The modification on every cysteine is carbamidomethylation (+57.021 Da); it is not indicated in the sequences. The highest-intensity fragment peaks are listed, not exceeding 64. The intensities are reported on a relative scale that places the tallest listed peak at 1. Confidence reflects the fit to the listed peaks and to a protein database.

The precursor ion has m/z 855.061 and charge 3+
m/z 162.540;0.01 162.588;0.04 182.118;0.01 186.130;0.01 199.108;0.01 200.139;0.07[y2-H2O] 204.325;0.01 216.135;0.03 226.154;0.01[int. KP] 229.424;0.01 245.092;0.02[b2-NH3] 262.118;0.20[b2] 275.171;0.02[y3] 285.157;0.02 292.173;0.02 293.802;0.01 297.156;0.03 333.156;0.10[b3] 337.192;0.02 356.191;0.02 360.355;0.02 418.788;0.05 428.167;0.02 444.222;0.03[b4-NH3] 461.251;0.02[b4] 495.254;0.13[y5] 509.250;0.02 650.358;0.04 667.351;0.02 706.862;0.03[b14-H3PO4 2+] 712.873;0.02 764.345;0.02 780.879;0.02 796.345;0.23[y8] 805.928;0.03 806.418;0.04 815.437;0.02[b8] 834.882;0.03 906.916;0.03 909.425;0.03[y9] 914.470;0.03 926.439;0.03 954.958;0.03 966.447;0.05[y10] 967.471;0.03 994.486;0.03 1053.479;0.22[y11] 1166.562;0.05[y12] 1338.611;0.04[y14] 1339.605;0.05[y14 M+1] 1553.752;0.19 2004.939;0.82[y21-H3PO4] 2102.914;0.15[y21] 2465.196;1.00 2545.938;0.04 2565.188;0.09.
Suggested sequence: FNAKPGSLDS[Phospho]KGDISGIGEDGYGAK - weak; or FNAKPGS[Phospho]LDSKGDISGIGEDGYGAK - weak
Protein: Disks large homolog 2 isoform X4 (dlg2, A0A6P6Q7Q1)
Location: 796-820

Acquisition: Source organism: Carassius carassius. Sample conditions: material: brain; extract: phosphopeptides (TiO2 enrichment). The peptides come from proteins digested with trypsin. MS used: Q Exactive.